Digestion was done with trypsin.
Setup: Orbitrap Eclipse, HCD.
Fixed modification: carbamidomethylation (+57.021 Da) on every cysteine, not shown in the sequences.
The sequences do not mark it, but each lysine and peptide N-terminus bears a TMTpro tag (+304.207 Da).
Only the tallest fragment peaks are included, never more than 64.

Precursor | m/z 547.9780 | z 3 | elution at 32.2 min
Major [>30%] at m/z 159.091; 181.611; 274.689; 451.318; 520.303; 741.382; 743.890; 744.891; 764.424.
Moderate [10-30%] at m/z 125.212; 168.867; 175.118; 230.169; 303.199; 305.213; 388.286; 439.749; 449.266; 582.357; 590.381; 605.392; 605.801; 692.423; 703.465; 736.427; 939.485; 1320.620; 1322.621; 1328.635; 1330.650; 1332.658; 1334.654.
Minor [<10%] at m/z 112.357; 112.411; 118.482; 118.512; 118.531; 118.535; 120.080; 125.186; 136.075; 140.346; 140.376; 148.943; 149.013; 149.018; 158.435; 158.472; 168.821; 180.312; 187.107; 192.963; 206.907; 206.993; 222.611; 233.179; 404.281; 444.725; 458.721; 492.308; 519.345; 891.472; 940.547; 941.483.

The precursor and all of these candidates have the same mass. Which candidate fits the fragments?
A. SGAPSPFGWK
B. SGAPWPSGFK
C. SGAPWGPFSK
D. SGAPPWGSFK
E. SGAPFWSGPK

Best fit: E
b and y ions matched in the spectrum: 3 for A, 3 for B, 3 for C, 3 for D and 8 for E.

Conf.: high, 99%
Interpreted peaks: immonium F (120.080), immonium W (159.091), y2++ (274.689), y3++ (303.199), cleaved tag (305.213), b2 (449.266), y1 (451.318), a3 (492.308), b3 (520.303), y3 (605.392), y4 (692.423), a5 (736.427), b5 (764.424)